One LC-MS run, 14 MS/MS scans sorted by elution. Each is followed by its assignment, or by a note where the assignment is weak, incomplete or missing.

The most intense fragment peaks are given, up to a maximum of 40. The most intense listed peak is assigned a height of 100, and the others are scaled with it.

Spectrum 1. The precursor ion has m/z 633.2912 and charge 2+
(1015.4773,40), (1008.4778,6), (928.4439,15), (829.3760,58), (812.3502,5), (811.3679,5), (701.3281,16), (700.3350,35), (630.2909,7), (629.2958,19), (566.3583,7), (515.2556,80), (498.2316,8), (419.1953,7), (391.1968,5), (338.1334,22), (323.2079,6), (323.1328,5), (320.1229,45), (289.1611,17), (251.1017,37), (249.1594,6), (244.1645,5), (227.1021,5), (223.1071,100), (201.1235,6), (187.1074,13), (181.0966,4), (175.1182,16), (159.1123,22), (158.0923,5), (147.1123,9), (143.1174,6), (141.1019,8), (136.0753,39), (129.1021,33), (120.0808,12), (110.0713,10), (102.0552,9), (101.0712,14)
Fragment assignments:
y1: 175.1182
y3: 289.1611
y5: 515.2556
y6: 629.2958
y7: 700.3350
y8: 829.3760
y9: 928.4439
y10: 1015.4773
b2: 251.1017
b3: 338.1334
y1-NH3: 158.0923
y5-NH3: 498.2316
y8-H2O: 811.3679
y8-NH3: 812.3502
b3-H2O: 320.1229
b4-H2O: 419.1953
a2: 223.1071
SV-CO internal: 159.1123
SV internal: 187.1074
PE internal: 227.1021
immonium E: 102.0552
immonium Y: 136.0753
Call: SYSVQ[Deamidated]ANPEGGR
Assignment confidence: 95%

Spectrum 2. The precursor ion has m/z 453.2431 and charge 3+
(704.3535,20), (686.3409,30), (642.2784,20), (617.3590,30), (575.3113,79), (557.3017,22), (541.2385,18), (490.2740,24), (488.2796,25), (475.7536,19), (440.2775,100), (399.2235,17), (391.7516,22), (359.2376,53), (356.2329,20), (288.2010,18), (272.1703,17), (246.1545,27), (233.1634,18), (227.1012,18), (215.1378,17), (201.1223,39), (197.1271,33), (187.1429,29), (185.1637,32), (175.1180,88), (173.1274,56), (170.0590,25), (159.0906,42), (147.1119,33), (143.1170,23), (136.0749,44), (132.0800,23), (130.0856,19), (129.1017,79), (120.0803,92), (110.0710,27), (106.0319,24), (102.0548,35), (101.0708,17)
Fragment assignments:
y1: 175.1180
y2: 246.1545
y3: 359.2376
y4: 488.2796
y5: 575.3113
y6: 704.3535
b4: 557.3017
y6-H2O: 686.3409
immonium E: 102.0548
immonium W: 159.0906
Call: WKELPESELAR
Assignment confidence: 75%

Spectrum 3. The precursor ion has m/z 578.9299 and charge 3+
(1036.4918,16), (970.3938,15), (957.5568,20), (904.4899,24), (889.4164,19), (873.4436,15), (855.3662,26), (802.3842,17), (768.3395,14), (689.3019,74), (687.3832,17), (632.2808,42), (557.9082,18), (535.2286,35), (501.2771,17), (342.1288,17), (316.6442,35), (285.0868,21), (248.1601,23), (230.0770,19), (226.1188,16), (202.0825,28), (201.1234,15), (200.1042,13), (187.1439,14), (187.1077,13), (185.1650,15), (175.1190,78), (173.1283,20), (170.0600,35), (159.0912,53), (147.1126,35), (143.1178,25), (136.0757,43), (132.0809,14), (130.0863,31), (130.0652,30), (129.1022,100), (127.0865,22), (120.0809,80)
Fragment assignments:
y1: 175.1190
y4: 535.2286
y5: 632.2808
y5^2: 316.6442
y6: 689.3019
y7: 802.3842
y8: 889.4164
y9: 1036.4918
b2: 230.0770
a2: 202.0825
PED internal: 342.1288
immonium F: 120.0809
Call: [Carbamidomethyl]-DGPEDKFSLGPC[Carbamidomethyl]AER
Assignment confidence: 65%
Not ruled out: D[Carbamidomethyl]GPEDKFSLGPC[Carbamidomethyl]AER (prob. 10%)
Localization is not certain.

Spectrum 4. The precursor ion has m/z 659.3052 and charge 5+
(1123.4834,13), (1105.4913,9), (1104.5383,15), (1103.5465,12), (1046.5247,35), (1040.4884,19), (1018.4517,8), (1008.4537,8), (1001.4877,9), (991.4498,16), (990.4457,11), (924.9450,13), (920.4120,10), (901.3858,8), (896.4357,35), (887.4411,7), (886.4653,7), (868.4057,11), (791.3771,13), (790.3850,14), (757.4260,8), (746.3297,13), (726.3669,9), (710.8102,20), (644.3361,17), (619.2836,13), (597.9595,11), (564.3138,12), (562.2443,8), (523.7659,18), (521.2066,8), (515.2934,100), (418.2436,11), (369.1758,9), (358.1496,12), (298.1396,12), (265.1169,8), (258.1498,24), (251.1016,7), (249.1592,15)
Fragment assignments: no ion series assigned
Call: none found

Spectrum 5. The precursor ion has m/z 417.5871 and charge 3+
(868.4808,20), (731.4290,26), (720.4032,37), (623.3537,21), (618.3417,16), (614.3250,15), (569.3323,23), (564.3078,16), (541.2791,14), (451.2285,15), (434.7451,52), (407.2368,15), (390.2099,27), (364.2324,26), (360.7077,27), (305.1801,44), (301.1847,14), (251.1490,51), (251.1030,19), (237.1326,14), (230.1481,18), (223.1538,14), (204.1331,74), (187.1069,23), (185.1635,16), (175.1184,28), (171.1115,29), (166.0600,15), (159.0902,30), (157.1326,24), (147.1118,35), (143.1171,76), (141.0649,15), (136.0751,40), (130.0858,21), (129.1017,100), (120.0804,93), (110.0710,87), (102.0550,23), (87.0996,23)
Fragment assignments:
y1: 147.1118
y5: 618.3417
y6: 731.4290
y7: 868.4808
y7^2: 434.7451
y10^2: 569.3323
b2: 171.1115
y1-H2O: 129.1017
y1-NH3: 130.0858
y2-H2O: 230.1481
a2: 143.1171
GLVH internal: 407.2368
immonium H: 110.0710
Call: IGLVHLE[Carbamidomethyl]AITK
Assignment confidence: 55%

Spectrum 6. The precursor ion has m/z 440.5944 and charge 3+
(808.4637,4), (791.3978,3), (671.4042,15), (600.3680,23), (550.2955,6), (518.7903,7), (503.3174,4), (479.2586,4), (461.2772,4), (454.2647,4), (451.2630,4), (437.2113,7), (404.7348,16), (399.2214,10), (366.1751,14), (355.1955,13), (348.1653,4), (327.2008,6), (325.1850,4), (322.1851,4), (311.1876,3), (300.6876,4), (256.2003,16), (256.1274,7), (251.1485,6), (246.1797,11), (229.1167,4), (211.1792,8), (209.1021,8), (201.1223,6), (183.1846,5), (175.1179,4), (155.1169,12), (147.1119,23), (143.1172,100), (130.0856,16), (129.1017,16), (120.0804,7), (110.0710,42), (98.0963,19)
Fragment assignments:
y1: 147.1119
y2: 246.1797
y5: 503.3174
y6: 600.3680
y6^2: 300.6876
y7: 671.4042
y8: 808.4637
y8^2: 404.7348
y9^2: 461.2772
y10^2: 518.7903
b3: 399.2214
b5^2: 325.1850
y1-H2O: 129.1017
y1-NH3: 130.0856
y7-H2O^2: 327.2008
b9-H2O^2: 479.2586
a1: 143.1172
a2: 256.2003
ID-CO internal: 201.1223
HA internal: 209.1021
ID internal: 229.1167
LH internal: 251.1485
APS internal: 256.1274
LHA internal: 322.1851
PSAV internal: 355.1955
DLH internal: 366.1751
DLHA internal: 437.2113
PSAVV internal: 454.2647
immonium H: 110.0710
Call: [Carbamidomethyl]-LIDLHAPSAVVK
Assignment confidence: 70%

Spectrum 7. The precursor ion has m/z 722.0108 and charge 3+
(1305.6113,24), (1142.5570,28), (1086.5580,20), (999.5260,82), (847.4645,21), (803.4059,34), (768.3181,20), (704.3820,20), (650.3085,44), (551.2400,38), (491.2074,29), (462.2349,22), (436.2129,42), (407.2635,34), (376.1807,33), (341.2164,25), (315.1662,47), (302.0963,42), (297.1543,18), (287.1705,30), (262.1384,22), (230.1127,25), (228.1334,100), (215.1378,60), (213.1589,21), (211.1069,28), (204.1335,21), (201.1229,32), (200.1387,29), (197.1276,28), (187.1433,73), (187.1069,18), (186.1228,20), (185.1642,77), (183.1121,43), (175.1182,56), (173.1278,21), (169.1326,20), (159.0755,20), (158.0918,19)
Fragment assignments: no ion series assigned
Call: no confident match

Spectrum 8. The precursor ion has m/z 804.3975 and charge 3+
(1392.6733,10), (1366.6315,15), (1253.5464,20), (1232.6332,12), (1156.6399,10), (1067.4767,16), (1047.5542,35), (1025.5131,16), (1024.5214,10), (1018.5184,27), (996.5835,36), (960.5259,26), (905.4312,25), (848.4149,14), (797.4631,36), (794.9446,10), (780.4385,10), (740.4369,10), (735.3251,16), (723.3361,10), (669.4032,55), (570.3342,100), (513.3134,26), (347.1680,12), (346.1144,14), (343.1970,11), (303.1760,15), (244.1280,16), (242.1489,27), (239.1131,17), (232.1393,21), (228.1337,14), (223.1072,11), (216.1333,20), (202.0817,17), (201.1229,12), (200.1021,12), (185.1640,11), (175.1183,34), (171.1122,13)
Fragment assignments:
y1: 175.1183
y3: 303.1760
y5: 513.3134
y6: 570.3342
y7: 669.4032
y8: 797.4631
y9: 960.5259
y10: 1047.5542
y12: 1232.6332
y13: 1392.6733
b3: 343.1970
b6: 735.3251
b7: 848.4149
b8: 905.4312
b9: 1018.5184
y8-NH3: 780.4385
LG internal: 171.1122
NL internal: 228.1337
LGA internal: 242.1489
C[Carbamidomethyl]GQ internal: 346.1144
Call: KVDDYNLGIC[Carbamidomethyl]GQSYQVGPLGAR isolated at M+1
Assignment confidence: 99%

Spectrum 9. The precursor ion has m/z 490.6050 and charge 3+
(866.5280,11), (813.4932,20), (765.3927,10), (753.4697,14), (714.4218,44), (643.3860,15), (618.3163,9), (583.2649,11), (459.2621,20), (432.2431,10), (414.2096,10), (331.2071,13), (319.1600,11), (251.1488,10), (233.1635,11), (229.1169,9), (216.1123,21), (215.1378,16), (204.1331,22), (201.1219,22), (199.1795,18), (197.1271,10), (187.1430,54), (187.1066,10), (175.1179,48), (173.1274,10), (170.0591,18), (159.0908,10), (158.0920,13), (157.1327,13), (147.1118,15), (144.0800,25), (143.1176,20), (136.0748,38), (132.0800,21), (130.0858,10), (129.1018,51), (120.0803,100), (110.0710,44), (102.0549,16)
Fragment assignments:
y1: 175.1179
y3: 331.2071
y4: 459.2621
y6: 643.3860
y7: 714.4218
y8: 813.4932
b6^2: 414.2096
y1-NH3: 158.0920
immonium H: 110.0710
immonium Y: 136.0748
immonium W: 159.0908
Call: WYIH[Carbamidomethyl]VAALQGVR
Assignment confidence: 40%
Not ruled out: [Carbamidomethyl]-WYIHVAALQGVR (prob. 30%)
Localization is not certain.

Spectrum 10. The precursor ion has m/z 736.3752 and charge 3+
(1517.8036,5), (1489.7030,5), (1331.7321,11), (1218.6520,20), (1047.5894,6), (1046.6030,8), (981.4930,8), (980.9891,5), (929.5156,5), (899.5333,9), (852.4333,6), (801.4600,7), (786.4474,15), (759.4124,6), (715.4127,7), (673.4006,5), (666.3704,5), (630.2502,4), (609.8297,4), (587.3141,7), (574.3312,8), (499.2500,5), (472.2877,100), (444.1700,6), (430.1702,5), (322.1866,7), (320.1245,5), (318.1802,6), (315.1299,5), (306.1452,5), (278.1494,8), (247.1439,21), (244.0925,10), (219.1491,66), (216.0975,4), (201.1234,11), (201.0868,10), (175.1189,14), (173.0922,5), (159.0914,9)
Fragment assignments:
y1: 175.1189
y4: 472.2877
y5: 587.3141
y6: 715.4127
y7: 786.4474
y8: 899.5333
y9: 1046.6030
y10: 1218.6520
y10^2: 609.8297
y11: 1331.7321
y11^2: 666.3704
y12: 1517.8036
y12^2: 759.4124
y16^2: 980.9891
b2: 247.1439
b3: 318.1802
a2: 219.1491
AE-CO internal: 173.0922
AE internal: 201.0868
SI internal: 201.1234
EN-CO internal: 216.0975
EN internal: 244.0925
AEN internal: 315.1299
D[Carbamidomethyl]F internal: 320.1245
NEW internal: 430.1702
AENE internal: 444.1700
immonium W: 159.0914
y16^2+i: 981.4930
Call: FVAENEWID[Carbamidomethyl]FLAKDPSIR
Assignment confidence: 90%

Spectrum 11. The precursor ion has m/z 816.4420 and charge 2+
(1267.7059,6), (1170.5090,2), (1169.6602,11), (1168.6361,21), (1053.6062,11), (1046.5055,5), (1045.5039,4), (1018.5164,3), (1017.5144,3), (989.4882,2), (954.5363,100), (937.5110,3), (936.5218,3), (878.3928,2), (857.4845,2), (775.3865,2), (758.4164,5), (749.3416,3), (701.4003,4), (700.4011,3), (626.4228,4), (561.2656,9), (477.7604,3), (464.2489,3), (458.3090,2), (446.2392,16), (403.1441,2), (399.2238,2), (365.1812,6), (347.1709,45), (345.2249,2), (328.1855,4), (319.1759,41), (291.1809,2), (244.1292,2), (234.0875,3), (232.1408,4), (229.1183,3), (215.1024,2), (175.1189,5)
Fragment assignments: no ion series assigned
Call: no peptide assigned

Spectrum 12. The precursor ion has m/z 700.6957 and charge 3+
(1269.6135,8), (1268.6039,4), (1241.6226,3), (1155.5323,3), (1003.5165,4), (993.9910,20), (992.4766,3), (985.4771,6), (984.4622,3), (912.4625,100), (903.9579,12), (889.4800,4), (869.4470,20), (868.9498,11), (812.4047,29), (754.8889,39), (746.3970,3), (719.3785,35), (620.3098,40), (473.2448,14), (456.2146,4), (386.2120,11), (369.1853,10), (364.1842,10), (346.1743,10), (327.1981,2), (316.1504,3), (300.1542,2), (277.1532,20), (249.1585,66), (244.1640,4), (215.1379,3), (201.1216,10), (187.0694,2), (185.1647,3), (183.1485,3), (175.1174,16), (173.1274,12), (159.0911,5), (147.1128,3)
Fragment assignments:
y1: 175.1174
y3: 386.2120
y4: 473.2448
y5: 620.3098
y6: 719.3785
y8: 889.4800
y9: 1003.5165
y14^2: 754.8889
y15^2: 812.4047
y16^2: 868.9498
y17^2: 912.4625
y18^2: 993.9910
b2: 277.1532
b3: 364.1842
b9: 984.4622
b12: 1268.6039
y3-NH3: 369.1853
y4-NH3: 456.2146
y17-NH3^2: 903.9579
y18-NH3^2: 985.4771
b3-H2O: 346.1743
a2: 249.1585
SL-CO internal: 173.1274
DA internal: 187.0694
SL internal: 201.1216
LDA internal: 300.1542
SLD internal: 316.1504
y16^2+i: 869.4470
Call: LYSLDAGEIINGLVFSPNR with a sodium ion in place of a proton (+21.982 Da); the site is not settled
Assignment confidence: 90%

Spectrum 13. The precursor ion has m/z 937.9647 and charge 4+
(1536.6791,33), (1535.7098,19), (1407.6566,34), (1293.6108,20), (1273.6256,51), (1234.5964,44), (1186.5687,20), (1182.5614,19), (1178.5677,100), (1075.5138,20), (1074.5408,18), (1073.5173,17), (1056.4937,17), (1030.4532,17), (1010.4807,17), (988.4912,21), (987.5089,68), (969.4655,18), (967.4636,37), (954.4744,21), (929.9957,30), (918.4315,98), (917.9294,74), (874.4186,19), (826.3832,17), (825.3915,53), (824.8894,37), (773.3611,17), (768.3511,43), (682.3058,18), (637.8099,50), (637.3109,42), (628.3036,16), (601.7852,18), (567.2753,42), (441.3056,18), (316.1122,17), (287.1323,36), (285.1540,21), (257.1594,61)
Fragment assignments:
y5: 567.2753
y6: 682.3058
y9: 1010.4807
y11: 1178.5677
y14: 1535.7098
y14^2: 768.3511
y15^2: 824.8894
y16^2: 917.9294
y17^2: 967.4636
b7: 773.3611
b8: 874.4186
b9: 987.5089
b10: 1074.5408
b12: 1273.6256
b12^2: 637.3109
y12-H2O^2: 637.8099
b12-H2O^2: 628.3036
SQA internal: 287.1323
AED internal: 316.1122
y15^2+i: 825.3915
y16^2+i: 918.4315
Call: LSAEDKETLSQAIEEGLVWLENNPAAEKDAYDAK isolated at M+1
Assignment confidence: 90%

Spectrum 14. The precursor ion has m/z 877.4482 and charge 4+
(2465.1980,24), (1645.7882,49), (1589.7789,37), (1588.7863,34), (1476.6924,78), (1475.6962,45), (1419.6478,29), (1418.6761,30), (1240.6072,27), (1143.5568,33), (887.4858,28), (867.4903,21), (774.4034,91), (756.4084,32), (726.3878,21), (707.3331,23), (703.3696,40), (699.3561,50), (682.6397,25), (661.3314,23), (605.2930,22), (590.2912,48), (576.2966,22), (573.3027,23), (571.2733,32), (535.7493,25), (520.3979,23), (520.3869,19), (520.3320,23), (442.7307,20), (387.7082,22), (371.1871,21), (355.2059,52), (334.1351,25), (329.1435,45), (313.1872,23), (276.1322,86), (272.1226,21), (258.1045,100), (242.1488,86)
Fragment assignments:
y3: 355.2059
y6: 699.3561
y12: 1475.6962
y13: 1588.7863
y14: 1645.7882
b2: 276.1322
b6: 590.2912
b7: 703.3696
b8: 774.4034
b9: 887.4858
b8-H2O: 756.4084
EAA internal: 272.1226
ALQ internal: 313.1872
QEA internal: 329.1435
LQE internal: 371.1871
y12+i: 1476.6924
y13+i: 1589.7789
Call: FQGSAVLALQEAAEAYLVGLFED[Carbamidomethyl]TNLC[Carbamidomethyl]AIHAK
Assignment confidence: 20%
Not ruled out: FQGSAVLALQEAAEAYLVGLFE[Carbamidomethyl]DTNLC[Carbamidomethyl]AIHAK (prob. 20%)
Localization is not certain.

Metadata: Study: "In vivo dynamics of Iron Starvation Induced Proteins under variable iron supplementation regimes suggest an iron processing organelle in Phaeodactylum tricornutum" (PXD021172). Source organism: Phaeodactylum tricornutum. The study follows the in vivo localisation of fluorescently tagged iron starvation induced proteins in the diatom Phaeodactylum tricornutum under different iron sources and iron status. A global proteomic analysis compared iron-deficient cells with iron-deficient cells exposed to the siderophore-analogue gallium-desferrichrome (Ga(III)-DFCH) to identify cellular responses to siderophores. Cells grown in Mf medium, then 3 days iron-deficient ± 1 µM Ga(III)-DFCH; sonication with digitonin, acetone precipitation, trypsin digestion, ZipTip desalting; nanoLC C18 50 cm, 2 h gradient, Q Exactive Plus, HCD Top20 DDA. The proteins underwent trypsin digestion. The spectra were recorded on Q Exactive Plus.